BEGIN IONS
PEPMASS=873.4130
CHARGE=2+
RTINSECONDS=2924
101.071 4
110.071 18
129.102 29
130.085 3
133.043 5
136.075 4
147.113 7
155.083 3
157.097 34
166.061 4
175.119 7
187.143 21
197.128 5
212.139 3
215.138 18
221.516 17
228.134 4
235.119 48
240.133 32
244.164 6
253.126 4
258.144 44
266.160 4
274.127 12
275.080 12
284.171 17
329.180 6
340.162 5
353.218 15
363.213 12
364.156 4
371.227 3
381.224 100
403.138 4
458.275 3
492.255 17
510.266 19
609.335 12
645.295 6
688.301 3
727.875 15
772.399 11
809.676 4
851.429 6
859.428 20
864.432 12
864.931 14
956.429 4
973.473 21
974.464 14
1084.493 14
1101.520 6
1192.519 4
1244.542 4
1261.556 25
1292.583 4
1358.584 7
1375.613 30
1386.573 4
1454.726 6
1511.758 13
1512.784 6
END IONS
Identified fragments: y1 = 147.113 | y2 = 284.171 | y3 = 381.224 | y4 = 510.266 | y5 = 609.335 | y6 = 772.399 | y7 = 859.428 | y8 = 973.473 | y9 = 1101.520 | y10 = 1261.556 | y11 = 1375.613 | y11^2 = 688.301 | b1 = 157.097 | b2 = 258.144 | b3 = 371.227 | b5 = 645.295 | y1-NH3 = 130.085 | y2-H2O = 266.160 | y3-H2O = 363.213 | y4-H2O = 492.255 | y9-NH3 = 1084.493 | y10-NH3 = 1244.542 | y11-NH3 = 1358.584 | b2-H2O = 240.133 | b3-H2O = 353.218 | b8-H2O = 956.429 | a1 = 129.102 | int TL-CO = 187.143 | int TL-H2O = 197.128 | int TL = 215.138 | int LN = 228.134 | int PH = 235.119 | int NC[+57.0215] = 275.080 | int TLN = 329.180 | int NC[+57.0215]Q = 403.138 | imm. Q = 101.071 | imm. H = 110.071 | imm. C(cam) = 133.043 | imm. Y = 136.075
Rank 1: [+43.0058]-LTLNC[+57.0215]QNSYVEPHK
Probability correct: 90%
Mods: carbamylation on the N-terminus and carbamidomethylation on C5
Elemental formula: C74H116N22O25S
Theoretical neutral mass: 1744.8203 Da
Precursor error: -5.1 ppm
Bond coverage: 13 of 13
Neutral mass: 1744.811 Da
Order not shown by the fragments: none

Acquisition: Species: Homo sapiens. Experimental condition: material: liver tissue; method: LC-MS/MS, Q Exactive HF. For digestion, trypsin was used. The experiment used HCD for fragmentation.